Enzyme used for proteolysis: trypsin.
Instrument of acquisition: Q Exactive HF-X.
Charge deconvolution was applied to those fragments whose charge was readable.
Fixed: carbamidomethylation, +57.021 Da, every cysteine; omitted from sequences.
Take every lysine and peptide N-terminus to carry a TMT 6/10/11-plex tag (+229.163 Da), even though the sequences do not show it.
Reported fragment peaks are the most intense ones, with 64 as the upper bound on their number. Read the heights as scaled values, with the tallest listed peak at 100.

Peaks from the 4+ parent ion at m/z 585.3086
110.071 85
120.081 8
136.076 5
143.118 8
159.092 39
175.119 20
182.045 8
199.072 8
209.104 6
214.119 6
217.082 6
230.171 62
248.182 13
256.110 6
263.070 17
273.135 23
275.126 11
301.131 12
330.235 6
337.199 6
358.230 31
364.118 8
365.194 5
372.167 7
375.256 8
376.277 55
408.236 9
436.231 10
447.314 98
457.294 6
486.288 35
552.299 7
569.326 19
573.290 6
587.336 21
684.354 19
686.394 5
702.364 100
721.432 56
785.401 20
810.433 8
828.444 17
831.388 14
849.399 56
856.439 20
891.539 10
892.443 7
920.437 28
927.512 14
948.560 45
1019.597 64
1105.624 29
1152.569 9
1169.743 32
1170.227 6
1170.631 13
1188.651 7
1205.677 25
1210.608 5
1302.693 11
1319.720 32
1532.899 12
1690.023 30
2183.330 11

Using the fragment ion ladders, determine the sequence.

Charge 4+ and m/z 585.3086 put the neutral mass of the precursor at 2337.205 Da.

y ladder as read from the C-terminus, with water plus a proton (19.018) as the base:
y1 376.277: +357.259 = K(+229.16)
y2 447.314: +71.037 = A
y4 721.432: +274.118 = possibly H + H
y6 891.539: +170.107 = possibly A + V, or G + L/I
y7 948.560: +57.021 = G
y8 1019.597: +71.037 = A
y9 1205.677: +186.080 = W
y10 1319.720: +114.043 = N
MH+ - last y ion: 1018.49 = a stretch of undetermined residues

b-ion series, N-terminus onward, starting at 1.007 (a proton):
b1 358.230: +357.223 = Q with the terminal +229.16
b2 486.288: +128.058 = Q
b3 587.336: +101.048 = T
b4 702.364: +115.028 = D
b5 849.399: +147.035 = M(+15.99)
b6 920.437: +71.038 = A

Given the precursor mass, the b ion at 920.437 and the y ion at 1319.720 break bonds that are 99.06 apart: V

Reading, N- to C-terminus: QQTDM[+15.9949]AVNWAG(170.107 Da)(274.118 Da)AK (unresolved stretches are given as masses).

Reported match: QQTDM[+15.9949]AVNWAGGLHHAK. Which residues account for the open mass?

- GL: calculated 170.106, observed 170.107
- HH: calculated 274.118, observed 274.118
Whole peptide: calculated 2337.205 Da, measured 2337.205.

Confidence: very high, 99%
Marked peaks:
| m/z | ion |
|---|---|
| 110.07 | H immonium |
| 159.09 | W immonium |
| 199.07 | internal TD-H2O |
| 209.10 | internal HA |
| 214.12 | internal VN |
| 217.08 | internal TD |
| 230.17 | intact tag |
| 263.07 | internal DM[+15.9949] |
| 273.14 | internal NW-CO |
| 275.13 | internal HH |
| 301.13 | internal NW |
| 330.24 | a1+ |
| 358.23 | b1+ |
| 364.12 | internal TDM[+15.9949] |
| 365.19 | internal GGLH |
| 372.17 | internal NWA |
| 376.28 | y1+ |
| 447.31 | y2+ |
| 486.29 | b2+ |
| 569.33 | b3-H2O+ |
| 587.34 | b3+ |
| 684.35 | b4-H2O+ |
| 702.36 | b4+ |
| 721.43 | y4+ |
| 785.40 | b5-CH4SO+ |
| 831.39 | b5-H2O+ |
| 849.40 | b5+ |
| 856.44 | b6-CH4SO+ |
| 891.54 | y6+ |
| 892.44 | a6+ |
| 920.44 | b6+ |
| 948.56 | y7+ |
| 1019.60 | y8+ |
| 1188.65 | y9-NH3+ |
| 1205.68 | y9+ |
| 1302.69 | y10-NH3+ |
| 1319.72 | y10+ |